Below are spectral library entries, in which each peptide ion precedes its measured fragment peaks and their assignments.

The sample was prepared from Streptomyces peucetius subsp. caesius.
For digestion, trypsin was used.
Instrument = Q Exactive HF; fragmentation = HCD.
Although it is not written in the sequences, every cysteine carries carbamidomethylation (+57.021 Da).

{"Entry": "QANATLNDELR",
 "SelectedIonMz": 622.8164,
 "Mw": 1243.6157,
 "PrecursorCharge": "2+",
 "ions": [[86.097,95,"imm L/I"],[101.072,31,"a1"],[110.071,69],[120.081,19],[129.102,69],[130.087,24],[136.075,58],[143.118,32],[147.113,38],[154.098,51],[155.081,60,"AT-H2O internal"],[158.093,34,"y1-NH3"],[171.113,23],[172.108,37,"a2"],[173.092,40,"AT internal"],[175.119,100,"y1"],[182.093,57,"b2-H2O"],[183.077,54,"b2-NH3"],[183.112,19],[200.103,38,"b2"],[200.138,39],[201.087,21],[250.086,23],[274.103,24],[288.204,73,"y2"],[296.135,29,"b3-H2O"],[297.120,88,"b3-NH3"],[301.503,27],[310.177,44],[417.243,46,"y3"],[507.313,20],[605.302,43],[613.812,48,"p-H2O++"],[646.316,66,"y5"],[667.316,21],[759.400,87,"y6"],[860.449,90,"y7"],[931.482,45,"y8"],[1045.532,53,"y9"],[1116.563,19,"y10"]]}
Match confidence: 99%